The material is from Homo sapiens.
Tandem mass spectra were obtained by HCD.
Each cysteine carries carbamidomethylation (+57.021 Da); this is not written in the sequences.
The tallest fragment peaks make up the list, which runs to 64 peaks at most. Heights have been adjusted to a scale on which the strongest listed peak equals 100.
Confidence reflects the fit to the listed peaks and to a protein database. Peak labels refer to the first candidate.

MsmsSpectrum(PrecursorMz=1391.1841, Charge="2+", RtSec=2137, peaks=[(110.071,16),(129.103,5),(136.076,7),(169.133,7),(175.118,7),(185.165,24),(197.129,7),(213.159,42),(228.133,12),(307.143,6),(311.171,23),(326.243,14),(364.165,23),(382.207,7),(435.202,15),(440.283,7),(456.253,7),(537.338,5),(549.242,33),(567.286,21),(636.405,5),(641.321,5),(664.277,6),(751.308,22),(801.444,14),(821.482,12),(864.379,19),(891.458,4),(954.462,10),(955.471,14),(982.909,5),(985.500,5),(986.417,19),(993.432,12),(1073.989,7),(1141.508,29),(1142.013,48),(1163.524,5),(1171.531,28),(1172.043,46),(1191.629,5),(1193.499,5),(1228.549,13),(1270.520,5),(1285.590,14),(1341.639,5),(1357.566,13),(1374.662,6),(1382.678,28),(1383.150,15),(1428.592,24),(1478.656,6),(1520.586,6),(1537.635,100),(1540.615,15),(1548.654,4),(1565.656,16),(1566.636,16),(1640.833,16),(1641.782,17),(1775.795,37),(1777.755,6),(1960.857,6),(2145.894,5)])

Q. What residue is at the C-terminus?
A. Residue: lysine (K).

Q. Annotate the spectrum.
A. 307.14 = y2 +CK, 364.17 = y3 +G, 435.20 = y4 +A, 549.24 = y5 +N, 664.28 = y6 +D, 751.31 = y7 +S, 864.38 = y8 +L, 993.43 = y9 +E, 1270.52 = y11 +NY, 1357.57 = y12 +S, 1428.59 = y13 +A, 1565.66 = y14 +H, 1775.80 = y16 +PL, 1960.86 = y18 +GQ, 1171.53 = y22²⁺, 1228.55 = y23²⁺ +N, 1341.64 = y25²⁺ +IL, 213.16 = b2 +VI, 326.24 = b3 +L, 440.28 = b4 +N, 537.34 = b5 +P, 636.41 = b6 +V, 821.48 = b8 +NA, 129.10 = y1-H2O, 1548.65 = y14-NH3, 185.17 = a2, 1382.68 = prec-NH3²⁺, 169.13 = internal-PV-CO, 197.13 = internal-PV, 228.13 = internal-LN, 311.17 = internal-NPV, 382.21 = internal-PVNA, 567.29 = internal-PVNAGQ, 110.07 = Imm-H, 136.08 = Imm-Y

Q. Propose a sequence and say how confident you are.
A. VILNPVNAGQPLHASNYELSDNAGCK
Match confidence: 99%
Other contenders: none

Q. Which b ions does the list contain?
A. b2, b3, b4, b5, b6 and b8.

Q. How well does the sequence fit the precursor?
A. By calculation the m/z is 1391.1849, which means an error of -0.5 ppm.

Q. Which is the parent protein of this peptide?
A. Inositol 1,4,5-trisphosphate-gated calcium channel ITPR3 (ITPR3, Q14573), residues 183 to 208.

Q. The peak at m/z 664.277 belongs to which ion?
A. You are looking at y6 at m/z 664.277, which corresponds to the last 6 residues (DNAGCK), charge 1+.